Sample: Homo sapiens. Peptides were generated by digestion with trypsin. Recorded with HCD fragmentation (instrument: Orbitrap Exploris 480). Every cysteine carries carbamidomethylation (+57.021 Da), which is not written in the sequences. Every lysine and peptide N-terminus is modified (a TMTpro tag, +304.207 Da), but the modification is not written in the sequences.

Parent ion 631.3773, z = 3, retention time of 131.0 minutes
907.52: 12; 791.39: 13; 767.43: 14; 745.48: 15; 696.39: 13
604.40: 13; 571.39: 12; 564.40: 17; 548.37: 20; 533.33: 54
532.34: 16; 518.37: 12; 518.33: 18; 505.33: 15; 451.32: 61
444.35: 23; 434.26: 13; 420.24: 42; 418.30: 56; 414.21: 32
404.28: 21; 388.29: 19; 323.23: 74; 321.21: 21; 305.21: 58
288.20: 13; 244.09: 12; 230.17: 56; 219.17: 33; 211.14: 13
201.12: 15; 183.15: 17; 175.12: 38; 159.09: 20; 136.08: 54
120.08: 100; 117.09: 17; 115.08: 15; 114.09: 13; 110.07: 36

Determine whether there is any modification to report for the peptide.
None to report.

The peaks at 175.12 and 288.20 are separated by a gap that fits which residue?
The spacing of 113.08 matches leucine or isoleucine (L/I), whose residue mass is 113.08.

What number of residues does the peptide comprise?
Number of residues: 15.

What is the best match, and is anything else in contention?
EVYAAAAEVLGLILR (prob. 99%)

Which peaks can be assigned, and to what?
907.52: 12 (?); 791.39: 13 (?); 767.43: 14 (b4); 745.48: 15 (?); 696.39: 13 (b3)
604.40: 13 (?); 571.39: 12 (y5); 564.40: 17 (?); 548.37: 20 (?); 533.33: 54 (b2)
532.34: 16 (?); 518.37: 12 (?); 518.33: 18 (?); 505.33: 15 (a2); 451.32: 61 (?)
444.35: 23 (?); 434.26: 13 (b1); 420.24: 42 (?); 418.30: 56 (?); 414.21: 32 (?)
404.28: 21 (?); 388.29: 19 (?); 323.23: 74 (?); 321.21: 21 (?); 305.21: 58 (whole tag)
288.20: 13 (y2); 244.09: 12 (?); 230.17: 56 (?); 219.17: 33 (?); 211.14: 13 (?)
201.12: 15 (?); 183.15: 17 (?); 175.12: 38 (y1); 159.09: 20 (?); 136.08: 54 (Imm-Y)
120.08: 100 (?); 117.09: 17 (?); 115.08: 15 (?); 114.09: 13 (?); 110.07: 36 (?)

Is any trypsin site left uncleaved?
Missed sites: 0.

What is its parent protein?
DNA-dependent protein kinase catalytic subunit (PRKDC, P78527), residues 2314 to 2328.

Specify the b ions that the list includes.
b1, b2, b3 and b4.

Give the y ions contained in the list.
y1, y2 and y5.